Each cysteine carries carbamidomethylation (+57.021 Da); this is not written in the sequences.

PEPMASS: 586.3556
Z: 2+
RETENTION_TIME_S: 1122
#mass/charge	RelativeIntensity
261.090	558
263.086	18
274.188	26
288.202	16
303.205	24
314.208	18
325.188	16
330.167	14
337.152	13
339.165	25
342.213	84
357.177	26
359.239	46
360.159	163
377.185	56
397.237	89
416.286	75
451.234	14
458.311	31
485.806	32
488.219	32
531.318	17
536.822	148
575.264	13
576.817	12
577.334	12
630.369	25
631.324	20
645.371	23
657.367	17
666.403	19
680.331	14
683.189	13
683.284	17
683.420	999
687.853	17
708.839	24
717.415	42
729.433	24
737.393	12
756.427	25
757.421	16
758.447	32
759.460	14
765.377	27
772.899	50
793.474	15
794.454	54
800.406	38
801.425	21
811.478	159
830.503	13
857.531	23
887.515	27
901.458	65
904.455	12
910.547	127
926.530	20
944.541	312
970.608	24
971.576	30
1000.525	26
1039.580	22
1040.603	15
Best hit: VKGGLSVDIGVK
Match confidence: 0.99
Modifications: none | Molecular formula: C52H94N14O16 | Theoretical neutral mass: 1170.6972 Da | Intensity explained: 20% | Backbone bonds with an ion: 9 of 11 | Species: Myxococcus xanthus | Precursor neutral mass: 1170.697 Da | Order not shown by the fragments: S6-V7, V11-K12
Peak labels: 944.54 is y10, 536.82 is y11++, 342.21 is b4, 416.29 is y4, 717.42 is y7, 887.52 is y9, 756.43 is b8, 303.21 is y3, 926.53 is b10, 531.32 is y5, 325.19 is b4-NH3, 830.50 is y8
Probably co-isolated: MEVQPGAVALR/2 at m/z 585.82, with 261.09 is b2, 288.20 is y2, 359.24 is y3, 360.16 is b3, 458.31 is y4, 488.22 is b4, 683.42 is y7, 811.48 is y8, 910.55 is y9

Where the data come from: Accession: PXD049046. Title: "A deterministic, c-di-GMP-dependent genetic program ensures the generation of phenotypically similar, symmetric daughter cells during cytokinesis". Organism: Myxococcus xanthus. Experimental condition: material: cells; treatment: biotin 100 µM and cephalexin 35 µg/ml; time: 4 h; medium: 1% CTT liquid medium; extract: streptavidin enrichment of biotinylated proteins, on-bead tryptic digest. For digestion, trypsin was used. Fragmentation was carried out by HCD, with Orbitrap Exploris 480 as the instrument.